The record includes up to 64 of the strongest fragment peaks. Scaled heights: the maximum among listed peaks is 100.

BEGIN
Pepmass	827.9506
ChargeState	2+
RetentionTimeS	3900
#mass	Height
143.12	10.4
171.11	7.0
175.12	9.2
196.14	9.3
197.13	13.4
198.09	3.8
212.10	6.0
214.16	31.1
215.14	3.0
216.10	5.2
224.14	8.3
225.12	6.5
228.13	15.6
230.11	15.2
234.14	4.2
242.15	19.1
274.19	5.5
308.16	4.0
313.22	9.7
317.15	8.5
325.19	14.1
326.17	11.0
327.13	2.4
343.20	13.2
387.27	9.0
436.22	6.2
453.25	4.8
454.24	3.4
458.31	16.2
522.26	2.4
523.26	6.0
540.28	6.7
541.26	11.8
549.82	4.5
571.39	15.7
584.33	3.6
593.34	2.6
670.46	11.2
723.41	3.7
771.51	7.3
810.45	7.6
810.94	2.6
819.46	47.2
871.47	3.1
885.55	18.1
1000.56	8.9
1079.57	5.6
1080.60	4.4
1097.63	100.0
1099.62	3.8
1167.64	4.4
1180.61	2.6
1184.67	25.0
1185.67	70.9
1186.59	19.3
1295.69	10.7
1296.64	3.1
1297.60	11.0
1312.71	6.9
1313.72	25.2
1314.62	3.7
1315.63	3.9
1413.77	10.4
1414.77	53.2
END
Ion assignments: y(1) = 175.12 | int LT-H2O = 197.13 | int QS-H2O = 198.09 | int TQ-H2O = 212.10 | a(2) = 214.16 | int LT = 215.14 | int QS = 216.10 | b(2)-H2O = 224.14 | b(2)-NH3 = 225.12 | int TQ = 230.11 | b(2) = 242.15 | y(2) = 274.19 | int TQS = 317.15 | b(3)-H2O = 325.19 | b(3)-NH3 = 326.17 | int PDN = 327.13 | b(3) = 343.20 | y(3) = 387.27 | b(4)-H2O = 453.25 | y(4) = 458.31 | b(5)-H2O = 540.28 | b(5)-NH3 = 541.26 | y(5) = 571.39 | y(6) = 670.46 | y(7) = 771.51 | y(8) = 885.55 | y(10)-NH3 = 1080.60 | y(10) = 1097.63 | y(11)-NH3 = 1167.64 | y(11) = 1184.67 | y(12)-NH3 = 1295.69 | y(13) = 1413.77
Peptide: QLTQSPDNTVLALVR, probability 90%
Modifications: none; Matched intensity: 54%; Backbone bonds with an ion: 12 of 14; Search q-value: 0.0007; Protein match: NAD(P)-binding protein (SMACR_07893, A0A8S8ZHY4); Protein positions: 20-34; Species: Sordaria macrospora; Neutral mass: 1653.887 Da; Order not fixed by the main ion series: Q1-L2, P6-D7

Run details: The sample was obtained from Sordaria macrospora. Sample conditions: strain: R19027 (wild type); genotype: wild type; genome: PRJNA391581; material: mycelium; time: 7 days; medium: BMM liquid medium; method: trypsin digestion, pH 8. The peptides result from digestion with trypsin.